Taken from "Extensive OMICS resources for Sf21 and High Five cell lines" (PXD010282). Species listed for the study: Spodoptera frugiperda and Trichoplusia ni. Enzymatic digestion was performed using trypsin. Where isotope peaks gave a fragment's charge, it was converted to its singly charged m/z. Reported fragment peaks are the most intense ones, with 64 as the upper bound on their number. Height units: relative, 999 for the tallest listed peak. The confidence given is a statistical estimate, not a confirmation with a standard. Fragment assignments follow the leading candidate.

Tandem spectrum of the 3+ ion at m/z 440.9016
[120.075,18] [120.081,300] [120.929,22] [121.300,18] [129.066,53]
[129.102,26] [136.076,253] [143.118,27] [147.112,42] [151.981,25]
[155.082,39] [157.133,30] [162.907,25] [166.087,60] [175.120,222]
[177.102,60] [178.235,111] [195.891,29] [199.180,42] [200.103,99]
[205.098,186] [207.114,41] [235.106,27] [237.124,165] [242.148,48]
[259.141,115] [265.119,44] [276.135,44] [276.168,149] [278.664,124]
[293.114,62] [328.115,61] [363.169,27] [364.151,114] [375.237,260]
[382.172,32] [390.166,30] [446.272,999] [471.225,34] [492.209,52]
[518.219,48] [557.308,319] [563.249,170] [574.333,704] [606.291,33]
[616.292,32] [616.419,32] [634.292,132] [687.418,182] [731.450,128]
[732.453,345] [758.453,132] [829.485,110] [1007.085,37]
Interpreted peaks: y1 175.12, y2 276.17, y3 375.24, y4 446.27, y5 574.33, y6 687.42, y7 758.45, y8 829.49, b2 129.07, b3 200.10, b4 363.17, b5 492.21, b6 563.25, b7 634.29, y2-NH3 259.14, y5-NH3 557.31, y5-H2O^2 278.66, a7 606.29, int(AY-CO) 207.11, int(AY) 235.11, int(YE-CO) 265.12, int(YE) 293.11, int(AYE) 364.15, imm(Y) 136.08
Suggested sequence: AGAYEAALQAVTR - 0.99
Modifications: none
Theoretical neutral mass: 1319.6834 Da
Error: -0.3 ppm
Cleavages seen: 11 of 12
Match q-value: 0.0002
Protein match: peptidylprolyl isomerase (LOC113494717, A0A7E5VKY5)
Residues the ladder does not order: A1-G2